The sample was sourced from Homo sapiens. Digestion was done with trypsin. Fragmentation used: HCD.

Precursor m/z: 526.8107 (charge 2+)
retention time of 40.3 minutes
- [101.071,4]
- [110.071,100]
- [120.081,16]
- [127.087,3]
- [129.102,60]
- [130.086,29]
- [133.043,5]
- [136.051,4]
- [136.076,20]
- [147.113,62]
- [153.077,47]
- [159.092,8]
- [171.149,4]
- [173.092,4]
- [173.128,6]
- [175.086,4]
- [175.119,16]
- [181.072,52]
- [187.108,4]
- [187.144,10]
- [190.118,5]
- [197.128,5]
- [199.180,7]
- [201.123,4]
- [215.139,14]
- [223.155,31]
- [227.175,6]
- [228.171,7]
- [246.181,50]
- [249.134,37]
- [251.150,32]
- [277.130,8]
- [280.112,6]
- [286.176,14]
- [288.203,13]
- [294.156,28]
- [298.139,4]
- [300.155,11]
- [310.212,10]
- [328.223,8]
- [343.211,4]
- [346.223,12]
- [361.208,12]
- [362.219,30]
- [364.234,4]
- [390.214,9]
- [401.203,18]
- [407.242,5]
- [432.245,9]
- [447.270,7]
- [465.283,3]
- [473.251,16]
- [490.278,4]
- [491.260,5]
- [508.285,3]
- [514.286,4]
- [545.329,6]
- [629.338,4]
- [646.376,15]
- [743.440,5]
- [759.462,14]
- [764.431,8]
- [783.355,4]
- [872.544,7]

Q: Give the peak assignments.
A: y1 +K (147.113); y2 +V (246.181); y3 +D (361.208); y4 +A (432.245); y5 +L (545.329); y6 +T (646.376); y7 +L (759.462); y8 +L (872.544); b1 +[+43.0058]-H (181.072); b2 +L (294.156); b3 +L (407.242); b4 +T (508.285); y1-H2O (129.102); y1-NH3 (130.086); y2-H2O (228.171); b4-H2O (490.278); a1 (153.077); internal-LT-CO (187.144); internal-LT-H2O (197.128); internal-LL-CO (199.180); internal-LT (215.139); internal-LL (227.175); internal-TLA (286.176); internal-LAD (300.155); internal-LLT-H2O (310.212); internal-LLT (328.223); internal-TLAD (401.203); H immonium (110.071)

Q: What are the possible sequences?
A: [+43.0058]-HLLTLADVK
Estimated probability: 0.99